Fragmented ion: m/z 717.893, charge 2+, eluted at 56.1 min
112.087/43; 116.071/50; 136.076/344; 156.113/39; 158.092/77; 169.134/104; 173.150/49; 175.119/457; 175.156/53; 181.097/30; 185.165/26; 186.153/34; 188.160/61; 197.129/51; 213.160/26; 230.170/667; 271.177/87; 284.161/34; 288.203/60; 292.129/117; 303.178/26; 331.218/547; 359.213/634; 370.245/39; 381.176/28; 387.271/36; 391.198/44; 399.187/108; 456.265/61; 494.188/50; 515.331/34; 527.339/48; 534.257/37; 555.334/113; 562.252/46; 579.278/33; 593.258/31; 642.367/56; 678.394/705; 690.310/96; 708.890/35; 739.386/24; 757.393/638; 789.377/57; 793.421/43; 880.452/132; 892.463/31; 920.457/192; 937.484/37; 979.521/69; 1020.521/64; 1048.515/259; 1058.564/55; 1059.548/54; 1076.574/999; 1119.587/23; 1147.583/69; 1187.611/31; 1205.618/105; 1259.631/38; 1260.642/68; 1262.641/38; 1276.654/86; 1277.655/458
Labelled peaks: 175.119 (y1+ +R); 288.203 (y2+ +L); 387.271 (y3+ +V); 515.331 (y4+ +Q); 678.394 (y5+ +Y); 793.421 (y6+ +D); 880.452 (y7+ +S); 979.521 (y8+ +V); 1076.574 (y9+ +P); 359.213 (b1+ +[+229.1629]-E); 456.265 (b2+ +P); 555.334 (b3+ +V); 642.367 (b4+ +S); 757.393 (b5+ +D); 920.457 (b6+ +Y); 1048.515 (b7+ +Q); 1147.583 (b8+ +V); 158.092 (y1-NH3+); 271.177 (y2-NH3+); 370.245 (y3-NH3+); 1058.564 (y9-H2O+); 1059.548 (y9-NH3+); 739.386 (b5-H2O+); 331.218 (a1+); 527.339 (a3+); 892.463 (a6+); 1020.521 (a7+); 1119.587 (a8+); 708.890 (precursor-H2O++); 169.134 (int PV-CO); 185.165 (int VL-CO); 197.129 (int PV); 213.160 (int VL); 284.161 (int PVS); 292.129 (int YQ); 391.198 (int YQV); 399.187 (int PVSD); 494.188 (int SDYQ); 562.252 (int PVSDY); 690.310 (int PVSDYQ); 112.087 (imm(R-NH3)); 136.076 (imm(Y)); 230.170 (cleaved tag)
Candidates:
* [+229.1629]-EPVSDYQVLR (0.99)
Modifications: a TMT 6/10/11-plex tag on the N-terminus; Molecular formula: C61[13C]4H104N15[15N]O20; Intensity explained: 84%; Precursor neutral mass: 1433.771 Da; Stretches of unproven order: none

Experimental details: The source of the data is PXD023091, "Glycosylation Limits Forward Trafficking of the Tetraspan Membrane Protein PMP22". The specimen is from Homo sapiens. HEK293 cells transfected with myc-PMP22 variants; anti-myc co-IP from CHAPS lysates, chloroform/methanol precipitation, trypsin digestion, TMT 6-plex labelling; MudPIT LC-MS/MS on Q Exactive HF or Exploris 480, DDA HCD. Sample details: strain: HEK293; material: cell lysate; treatment: anti-myc co-immunoprecipitation (PMP22 bait); extract: anti-myc immunoprecipitate; method: TMT 6-plex, MudPIT LC-MS/MS. enzyme=trypsin. Fragmentation was carried out by HCD.